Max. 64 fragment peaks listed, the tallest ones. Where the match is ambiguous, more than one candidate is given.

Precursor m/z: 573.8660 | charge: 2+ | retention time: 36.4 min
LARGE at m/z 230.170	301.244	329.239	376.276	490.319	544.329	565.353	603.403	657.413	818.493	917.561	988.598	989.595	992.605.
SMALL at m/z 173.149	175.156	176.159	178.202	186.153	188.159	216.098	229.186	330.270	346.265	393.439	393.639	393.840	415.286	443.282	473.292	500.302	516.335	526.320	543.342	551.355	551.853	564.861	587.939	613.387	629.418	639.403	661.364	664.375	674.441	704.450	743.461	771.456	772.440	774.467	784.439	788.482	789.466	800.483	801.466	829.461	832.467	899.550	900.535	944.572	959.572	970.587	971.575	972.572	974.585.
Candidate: (+229.16)-TVNLGGK(+229.16) 60%
Ions assigned:
376.276  y(1)
490.319  y(3)
603.403  y(4)
544.329  b(3)
657.413  b(4)
771.456  b(6)
415.286  y(2)-H2O
473.292  y(3)-NH3
526.320  b(3)-H2O
639.403  b(4)-H2O
516.335  a(3)
629.418  a(4)
743.461  a(6)
564.861  parent-H2O++
565.353  parent-NH3++
230.170  intact tag

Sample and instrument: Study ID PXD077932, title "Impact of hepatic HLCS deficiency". Origin (species): Mus musculus. The sample: run type: fraction series; material: liver; genotype: Hlcs floxed; time: 24 h fasted; tmt mix: eGFP-injected control and iCre-injected Hlcs liver knockout; fraction: 9. Protease used: trypsin. MS/MS on Orbitrap Fusion Lumos, fragmentation by HCD.